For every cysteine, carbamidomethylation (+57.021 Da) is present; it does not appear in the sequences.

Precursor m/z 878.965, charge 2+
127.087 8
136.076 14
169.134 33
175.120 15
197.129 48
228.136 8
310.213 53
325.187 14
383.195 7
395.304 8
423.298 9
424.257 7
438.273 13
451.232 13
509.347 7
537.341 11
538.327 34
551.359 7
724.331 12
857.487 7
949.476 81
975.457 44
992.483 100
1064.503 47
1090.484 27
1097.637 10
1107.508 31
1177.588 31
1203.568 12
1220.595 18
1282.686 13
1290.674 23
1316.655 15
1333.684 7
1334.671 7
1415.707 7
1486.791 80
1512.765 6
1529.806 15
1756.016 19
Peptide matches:
1. AGVPVLIDPK(carb)GTDFER | fairly high, 85%
Matched intensity: 51% | Protein match: Bifunctional protein HldE (hldE, A0A7H8UCX4) | Precursor neutral mass: 1755.915 Da | Order not shown by the fragments: A1-V3, P9-K10, G11-D13, F14-E15
Marked peaks:
- 175.120: y1
- 451.232: y3
- 724.331: y6
- 992.483: y8
- 1107.508: y9
- 1220.595: y10
- 1333.684: y11
- 1529.806: y13
- 228.136: b3
- 325.187: b4
- 424.257: b5
- 537.341: b6
- 975.457: y8-NH3
- 1090.484: y9-NH3
- 1203.568: y10-NH3
- 1316.655: y11-NH3
- 1512.765: y13-NH3
- 509.347: a6
- 310.213: internal PVL
- 423.298: internal PVLI
- 538.327: internal PVLID
- 1334.671: y11 M+1

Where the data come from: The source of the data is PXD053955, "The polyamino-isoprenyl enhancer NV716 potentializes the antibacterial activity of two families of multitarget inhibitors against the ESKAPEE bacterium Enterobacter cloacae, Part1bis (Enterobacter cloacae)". The sample comes from Enterobacter cloacae. Recorded for this sample: strain: ATCC 23355; material: cell lysate; extract: streptavidin enrichment of click-labelled proteins. Digestion enzyme: trypsin. Note that the instrument was Q Exactive Plus. These are deconvoluted peaks, so an ion of higher charge, the precursor included, can appear at its 1+ m/z.